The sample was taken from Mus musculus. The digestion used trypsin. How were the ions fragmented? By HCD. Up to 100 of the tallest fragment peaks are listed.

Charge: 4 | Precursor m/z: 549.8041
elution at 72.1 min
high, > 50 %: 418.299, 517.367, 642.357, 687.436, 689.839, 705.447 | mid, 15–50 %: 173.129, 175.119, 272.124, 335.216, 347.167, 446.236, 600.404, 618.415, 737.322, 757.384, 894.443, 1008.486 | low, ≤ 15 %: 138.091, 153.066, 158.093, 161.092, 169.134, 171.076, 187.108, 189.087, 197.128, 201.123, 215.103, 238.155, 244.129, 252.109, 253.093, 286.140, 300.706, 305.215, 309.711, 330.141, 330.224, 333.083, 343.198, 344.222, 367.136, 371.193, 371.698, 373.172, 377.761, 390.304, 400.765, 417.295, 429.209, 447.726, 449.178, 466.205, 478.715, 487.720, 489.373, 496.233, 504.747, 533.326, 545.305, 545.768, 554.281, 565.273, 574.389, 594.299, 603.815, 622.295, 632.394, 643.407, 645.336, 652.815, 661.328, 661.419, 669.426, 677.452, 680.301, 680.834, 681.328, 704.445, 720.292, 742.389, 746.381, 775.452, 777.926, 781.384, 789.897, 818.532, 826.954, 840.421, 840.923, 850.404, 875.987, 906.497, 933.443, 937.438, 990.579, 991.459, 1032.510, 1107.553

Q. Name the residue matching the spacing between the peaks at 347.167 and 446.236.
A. Taking the difference yields 99.069, in agreement with valine (V), residue mass 99.068.

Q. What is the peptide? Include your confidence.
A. (tmtpro)-LVTSIGDVVNHDPVVGDR
P(correct): 99%

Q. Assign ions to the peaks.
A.
mz,ion
175.119,y1
347.167,y3
446.236,y4
545.305,y5
642.357,y6
757.384,y7
894.443,y8
447.726,y8^2
1008.486,y9
504.747,y9^2
1107.553,y10
554.281,y10^2
603.815,y11^2
661.328,y12^2
689.839,y13^2
746.381,y14^2
789.897,y15^2
840.421,y16^2
418.299,b1
517.367,b2
618.415,b3
705.447,b4
818.532,b5
990.579,b7
777.926,b12^2
875.987,b14^2
158.093,y1-NH3
330.141,y3-NH3
429.209,y4-NH3
991.459,y9-NH3
496.233,y9-NH3^2
545.768,y10-NH3^2
652.815,y12-NH3^2
680.834,y13-H2O^2
681.328,y13-NH3^2
781.384,y15-NH3^2
600.404,b3-H2O
687.436,b4-H2O
390.304,a1
489.373,a2
677.452,a4
161.092,TS-CO internal
169.134,PV-CO internal
171.076,TS-H2O internal
173.129,VT-CO internal
187.108,DV-CO internal
189.087,TS internal
197.128,PV internal
201.123,VT internal
215.103,DV internal
252.109,NH internal
253.093,HD internal
272.124,GDV internal
286.140,IGD internal
367.136,NHD internal
371.193,GDVV internal
373.172,SIGD internal
466.205,VNHD internal
305.215,tag ion
840.923,y16^2 iso1

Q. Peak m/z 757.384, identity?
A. For m/z 757.384, the assignment is y7: the last 7 residues (DPVVGDR), charge 1+.

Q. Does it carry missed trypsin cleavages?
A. Zero missed sites.

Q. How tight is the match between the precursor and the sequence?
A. Using the theoretical m/z of 549.8040, one obtains an error of +0.1 ppm.

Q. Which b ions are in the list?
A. b1, b2, b3, b4, b5, b7, b12 and b14.